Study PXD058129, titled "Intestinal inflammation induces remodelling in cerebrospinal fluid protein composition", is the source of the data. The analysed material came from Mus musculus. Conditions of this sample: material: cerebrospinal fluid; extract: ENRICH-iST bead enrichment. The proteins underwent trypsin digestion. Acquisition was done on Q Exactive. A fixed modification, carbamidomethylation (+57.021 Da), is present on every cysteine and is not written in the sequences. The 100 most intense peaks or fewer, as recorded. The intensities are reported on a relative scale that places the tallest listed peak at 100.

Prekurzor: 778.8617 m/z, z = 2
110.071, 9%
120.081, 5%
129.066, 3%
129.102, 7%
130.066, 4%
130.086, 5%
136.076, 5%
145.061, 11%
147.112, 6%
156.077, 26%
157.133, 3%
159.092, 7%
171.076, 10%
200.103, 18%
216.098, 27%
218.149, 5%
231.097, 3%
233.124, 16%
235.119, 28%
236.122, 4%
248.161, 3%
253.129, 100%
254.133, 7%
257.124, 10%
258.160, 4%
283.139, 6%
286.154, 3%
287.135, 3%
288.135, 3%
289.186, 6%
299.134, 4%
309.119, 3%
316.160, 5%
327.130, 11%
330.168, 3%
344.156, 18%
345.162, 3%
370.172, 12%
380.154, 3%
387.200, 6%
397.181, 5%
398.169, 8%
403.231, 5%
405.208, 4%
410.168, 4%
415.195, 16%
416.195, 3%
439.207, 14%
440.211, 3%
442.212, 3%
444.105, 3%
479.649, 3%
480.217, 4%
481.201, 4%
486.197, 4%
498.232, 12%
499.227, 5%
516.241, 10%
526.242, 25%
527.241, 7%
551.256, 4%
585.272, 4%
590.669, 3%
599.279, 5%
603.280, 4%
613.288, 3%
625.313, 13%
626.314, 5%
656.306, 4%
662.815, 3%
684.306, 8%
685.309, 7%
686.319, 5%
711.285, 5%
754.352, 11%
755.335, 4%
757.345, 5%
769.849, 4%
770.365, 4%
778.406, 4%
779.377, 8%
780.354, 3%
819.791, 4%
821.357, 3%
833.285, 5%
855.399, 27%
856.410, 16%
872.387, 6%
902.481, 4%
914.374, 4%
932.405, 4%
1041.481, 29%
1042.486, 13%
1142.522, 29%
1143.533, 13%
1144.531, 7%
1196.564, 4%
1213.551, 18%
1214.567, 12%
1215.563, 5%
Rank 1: SGAQATWTEVSWPH
Confidence: 0.99
Alternatives: none
Formula: C70H97N19O22; Calculated monoisotopic mass: 1555.7056 Da; Explained intensity: 67%; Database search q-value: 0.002; Protein match: Hemopexin (Hpx, Q91X72); Residues: 385-398; Protein's organism: Mus musculus; Residues whose order the peaks leave open: S1-G2
Ion assignments:
156.077  y1
253.129  y2
439.207  y3
526.242  y4
625.313  y5
754.352  y6
855.399  y7
1041.481  y8
1142.522  y9
145.061  b2
216.098  b3
344.156  b4
415.195  b5
516.241  b6
932.405  b9
235.119  y2-H2O
327.130  b4-NH3
397.181  b5-H2O
398.169  b5-NH3
498.232  b6-H2O
684.306  b7-H2O
316.160  a4
387.200  a5
769.849  p-H2O²⁺
129.066  int GA
200.103  int AQ
231.097  int TE
257.124  int GAQ
288.135  int TW
330.168  int TEV
110.071  imm. H
159.092  imm. W
236.122  y2-H2O 13C
254.133  y2 13C
345.162  b4 13C
416.195  b5 13C
440.211  y3 13C
527.241  y4 13C
626.314  y5 13C
685.309  b7-H2O 13C
856.410  y7 13C
1042.486  y8 13C
1143.533  y9 13C
1144.531  y9 13C2